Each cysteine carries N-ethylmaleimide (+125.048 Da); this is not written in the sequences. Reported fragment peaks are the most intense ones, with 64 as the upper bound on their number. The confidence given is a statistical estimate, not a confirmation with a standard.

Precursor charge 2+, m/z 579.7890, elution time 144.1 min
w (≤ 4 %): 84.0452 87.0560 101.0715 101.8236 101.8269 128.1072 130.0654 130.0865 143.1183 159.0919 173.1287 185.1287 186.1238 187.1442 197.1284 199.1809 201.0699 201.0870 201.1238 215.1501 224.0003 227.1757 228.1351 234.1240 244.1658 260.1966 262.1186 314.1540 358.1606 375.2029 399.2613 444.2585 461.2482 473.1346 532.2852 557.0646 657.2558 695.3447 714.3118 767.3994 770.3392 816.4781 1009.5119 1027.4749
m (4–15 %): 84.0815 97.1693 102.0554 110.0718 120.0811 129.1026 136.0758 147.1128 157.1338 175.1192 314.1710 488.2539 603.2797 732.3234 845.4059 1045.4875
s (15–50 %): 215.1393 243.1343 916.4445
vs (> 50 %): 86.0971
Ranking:
1. IEALEDCLK (prob. 0.99)
Modified residues: only the fixed ones
Formula: C50H83N11O18S
Theoretical neutral mass: 1157.5638 Da
Mass error: -0.3 ppm
Share of listed intensity explained: 78%
Source protein: Transport and Golgi organization protein 1 (Tango1, Q9VMA7)
Residues: 1048-1056
Residues whose order the peaks leave open: none
Peak labels:
* 147.1128 = y1
* 260.1966 = y2
* 488.2539 = y3
* 603.2797 = y4
* 732.3234 = y5
* 845.4059 = y6
* 916.4445 = y7
* 1045.4875 = y8
* 243.1343 = b2
* 314.1710 = b3
* 129.1026 = y1-H2O
* 130.0865 = y1-NH3
* 714.3118 = y5-H2O
* 1027.4749 = y8-H2O
* 215.1393 = a2
* 157.1338 = internal AL-CO
* 185.1287 = internal AL
* 201.0870 = internal EA
* 358.1606 = internal LED
* 473.1346 = internal EDC
* 84.0452 = imm(E-H2O)
* 84.0815 = imm(K-NH3)
* 86.0971 = imm(L/I)
* 102.0554 = imm(E)

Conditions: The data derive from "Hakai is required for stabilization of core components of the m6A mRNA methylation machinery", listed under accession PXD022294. Sample species: Drosophila melanogaster. Conditions of this sample: strain: S2R+; material: cells; genotype: control knockdown (lacZ dsRNA). The sample was digested using trypsin. Peptides were fragmented with HCD and the spectra were recorded on Q Exactive Plus.